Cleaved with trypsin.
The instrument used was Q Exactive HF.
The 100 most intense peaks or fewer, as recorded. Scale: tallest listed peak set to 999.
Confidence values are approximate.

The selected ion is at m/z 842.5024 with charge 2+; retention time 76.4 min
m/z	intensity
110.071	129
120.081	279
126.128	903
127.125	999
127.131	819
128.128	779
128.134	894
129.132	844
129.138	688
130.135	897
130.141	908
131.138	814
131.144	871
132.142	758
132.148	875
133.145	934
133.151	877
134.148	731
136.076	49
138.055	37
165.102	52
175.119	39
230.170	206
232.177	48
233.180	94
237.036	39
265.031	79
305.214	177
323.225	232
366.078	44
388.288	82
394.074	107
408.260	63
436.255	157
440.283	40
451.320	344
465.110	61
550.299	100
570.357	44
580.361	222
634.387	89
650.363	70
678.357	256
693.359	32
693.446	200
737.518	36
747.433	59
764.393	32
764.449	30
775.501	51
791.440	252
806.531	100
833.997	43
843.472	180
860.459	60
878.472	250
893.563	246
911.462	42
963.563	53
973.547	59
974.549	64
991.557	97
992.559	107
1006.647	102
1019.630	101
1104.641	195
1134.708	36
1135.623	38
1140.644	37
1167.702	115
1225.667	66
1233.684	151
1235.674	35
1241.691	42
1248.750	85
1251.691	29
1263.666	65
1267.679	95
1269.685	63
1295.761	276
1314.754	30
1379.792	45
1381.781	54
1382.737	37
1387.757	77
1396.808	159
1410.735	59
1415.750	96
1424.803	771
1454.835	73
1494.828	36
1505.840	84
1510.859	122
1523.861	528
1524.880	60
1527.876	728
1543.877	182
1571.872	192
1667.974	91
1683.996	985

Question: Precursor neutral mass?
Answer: Evaluating 2 × (m/z − 1.00728) gives 1682.990 Da.

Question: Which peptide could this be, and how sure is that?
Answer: [TMTpro]-MNQLSLLEK[TMTpro] 99%

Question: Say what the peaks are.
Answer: 126.128 reporter ion | 127.125 reporter ion | 127.131 reporter ion | 128.128 reporter ion | 128.134 reporter ion | 129.132 reporter ion | 129.138 reporter ion | 130.135 reporter ion | 130.141 reporter ion | 131.138 reporter ion | 131.144 reporter ion | 132.142 reporter ion | 132.148 reporter ion | 133.145 reporter ion | 133.151 reporter ion | 134.148 reporter ion | 305.214 intact tag | 408.260 a1 | 436.255 b1 | 451.320 y1 | 550.299 b2 | 580.361 y2 | 650.363 a3 | 678.357 b3 | 693.446 y3 | 791.440 b4 | 806.531 y4 | 860.459 b5-H2O | 878.472 b5 | 893.563 y5 | 963.563 a6 | 973.547 b6-H2O | 974.549 b6-H2O isotope | 991.557 b6 | 992.559 b6 isotope | 1006.647 y6 | 1104.641 b7 | 1134.708 y7 | 1233.684 b8 | 1248.750 y8 | 1683.996 parent

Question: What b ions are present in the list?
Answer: b1, b2, b3, b4, b5, b6, b7 and b8.